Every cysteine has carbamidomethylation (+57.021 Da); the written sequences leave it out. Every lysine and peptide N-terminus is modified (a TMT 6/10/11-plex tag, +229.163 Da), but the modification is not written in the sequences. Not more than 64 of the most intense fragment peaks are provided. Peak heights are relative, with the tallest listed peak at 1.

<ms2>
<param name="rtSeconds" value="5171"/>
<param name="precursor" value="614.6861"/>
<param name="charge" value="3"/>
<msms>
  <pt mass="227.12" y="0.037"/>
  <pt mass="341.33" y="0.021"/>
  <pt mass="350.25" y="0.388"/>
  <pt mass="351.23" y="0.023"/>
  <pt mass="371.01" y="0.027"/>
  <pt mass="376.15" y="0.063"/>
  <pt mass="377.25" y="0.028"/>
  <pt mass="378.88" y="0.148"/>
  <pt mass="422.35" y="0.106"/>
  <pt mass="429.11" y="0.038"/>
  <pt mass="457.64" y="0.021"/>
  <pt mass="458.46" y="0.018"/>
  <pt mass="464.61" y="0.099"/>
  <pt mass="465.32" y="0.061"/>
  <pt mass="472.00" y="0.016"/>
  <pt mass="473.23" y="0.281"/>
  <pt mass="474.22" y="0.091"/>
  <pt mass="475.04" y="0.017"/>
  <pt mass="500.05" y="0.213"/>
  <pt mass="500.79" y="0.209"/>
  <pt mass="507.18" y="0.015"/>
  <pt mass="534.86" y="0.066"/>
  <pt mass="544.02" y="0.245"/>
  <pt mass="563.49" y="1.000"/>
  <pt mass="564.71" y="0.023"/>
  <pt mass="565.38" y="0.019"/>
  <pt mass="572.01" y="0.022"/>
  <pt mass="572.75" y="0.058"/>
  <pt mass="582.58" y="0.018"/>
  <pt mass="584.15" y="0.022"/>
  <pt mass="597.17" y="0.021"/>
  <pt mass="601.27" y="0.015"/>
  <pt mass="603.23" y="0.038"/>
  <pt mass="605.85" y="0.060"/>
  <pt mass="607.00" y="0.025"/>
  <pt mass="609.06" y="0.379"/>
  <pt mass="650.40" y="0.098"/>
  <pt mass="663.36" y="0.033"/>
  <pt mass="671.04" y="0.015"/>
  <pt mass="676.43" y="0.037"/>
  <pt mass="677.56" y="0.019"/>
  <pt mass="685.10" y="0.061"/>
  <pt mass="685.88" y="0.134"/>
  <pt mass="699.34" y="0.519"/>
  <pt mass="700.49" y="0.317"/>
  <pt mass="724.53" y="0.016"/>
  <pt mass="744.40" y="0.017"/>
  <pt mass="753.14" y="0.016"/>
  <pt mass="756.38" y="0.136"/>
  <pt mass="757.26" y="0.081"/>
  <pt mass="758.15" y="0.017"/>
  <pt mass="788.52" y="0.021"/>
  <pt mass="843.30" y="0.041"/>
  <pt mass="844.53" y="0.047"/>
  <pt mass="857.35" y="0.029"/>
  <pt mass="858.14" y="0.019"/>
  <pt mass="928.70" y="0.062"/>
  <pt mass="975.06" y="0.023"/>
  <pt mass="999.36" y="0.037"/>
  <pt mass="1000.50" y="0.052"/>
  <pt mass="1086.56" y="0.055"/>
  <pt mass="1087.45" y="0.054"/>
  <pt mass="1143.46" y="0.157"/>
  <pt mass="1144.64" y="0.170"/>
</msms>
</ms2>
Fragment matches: 376.15 [y1], 473.23 [y2], 699.34 [y4], 350.25 [y4++], 756.38 [y5], 378.88 [y5++], 843.30 [y6], 422.35 [y6++], 457.64 [y7++], 857.35 [b6], 464.61 [b7++], 999.36 [b8], 500.05 [b8++], 1086.56 [b9], 544.02 [b9++], 1143.46 [b10], 534.86 [b9-H2O++], 563.49 [b10-H2O++], 676.43 [b12-H2O++], 474.22 [y2 M+1], 757.26 [y5 M+1]
Rank 1: ALQDSLAASGPEPK
Conf.: 99%
Also possible: -
Molecular formula: C75[13C]8H138N18[15N]2O26
Calculated monoisotopic mass: 1841.0300 Da
Precursor error: +3.5 ppm
Explained intensity: 61%
Bond coverage: 7 of 13
Observed mass: 1841.036 Da
Residues the ladder does not order: A1-L6, P11-E12

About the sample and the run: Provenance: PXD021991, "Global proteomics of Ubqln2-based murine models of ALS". Organisms in this study: Homo sapiens and Mus musculus. Sample conditions: material: hippocampus; tmt channels: Ubqln2 knockout and wild type littermates mixed; method: TMT10-plex SPS-MS3, Orbitrap Fusion; fraction: 4. Protease for the digest: trypsin. Fragmentation was carried out by CID. Fragment m/z values are accurate only to about 0.5.